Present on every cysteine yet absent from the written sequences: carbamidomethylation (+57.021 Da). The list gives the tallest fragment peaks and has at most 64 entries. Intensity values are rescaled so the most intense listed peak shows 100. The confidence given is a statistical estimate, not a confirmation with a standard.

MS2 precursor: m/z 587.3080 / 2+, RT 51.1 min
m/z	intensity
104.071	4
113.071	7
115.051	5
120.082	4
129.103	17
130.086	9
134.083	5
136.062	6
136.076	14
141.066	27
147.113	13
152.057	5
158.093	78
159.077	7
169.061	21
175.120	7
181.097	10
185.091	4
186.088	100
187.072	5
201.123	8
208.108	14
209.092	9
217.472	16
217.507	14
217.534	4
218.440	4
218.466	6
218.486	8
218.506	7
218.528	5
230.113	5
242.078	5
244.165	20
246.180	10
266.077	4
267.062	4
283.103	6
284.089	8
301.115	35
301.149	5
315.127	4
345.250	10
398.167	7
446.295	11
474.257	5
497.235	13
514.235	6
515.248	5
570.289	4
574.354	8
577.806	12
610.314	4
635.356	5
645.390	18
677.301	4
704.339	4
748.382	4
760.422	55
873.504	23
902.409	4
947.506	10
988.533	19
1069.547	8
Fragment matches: 147.11 -> y1 +K | 246.18 -> y2 +V | 345.25 -> y3 +V | 446.30 -> y4 +T | 574.35 -> y5 +Q | 645.39 -> y6 +A | 760.42 -> y7 +N[Deamidated] | 873.50 -> y8 +L | 988.53 -> y9 +D | 186.09 -> b2 +NA | 301.12 -> b3 +D | 129.10 -> y1-H2O | 130.09 -> y1-NH3 | 169.06 -> b2-NH3 | 283.10 -> b3-H2O | 284.09 -> b3-NH3 | 158.09 -> a2 | 159.08 -> int. AD-CO | 187.07 -> int. AD | 201.12 -> int. TV | 230.11 -> int. QT | 301.15 -> int. AQT
Call: NADLN[Deamidated]AQTVVK
Reliability: 99%
Calculated mass: 1172.6037 Da | Mass error: -1.9 ppm | Explained intensity: 60% | Protein match: Protein PRRC2C (PRRC2C, Q9Y520) | Measured neutral mass: 1172.601 Da

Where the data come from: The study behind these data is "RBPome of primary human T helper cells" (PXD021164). The sample originates from Homo sapiens. Conditions of this sample: material: induced regulatory CD4+ T cells; treatment: UV crosslinking; extract: oligo-dT RNA interactome capture eluate, RNase treated. The digest was prepared with trypsin. The spectra come from Q Exactive HF, and fragmentation was by HCD.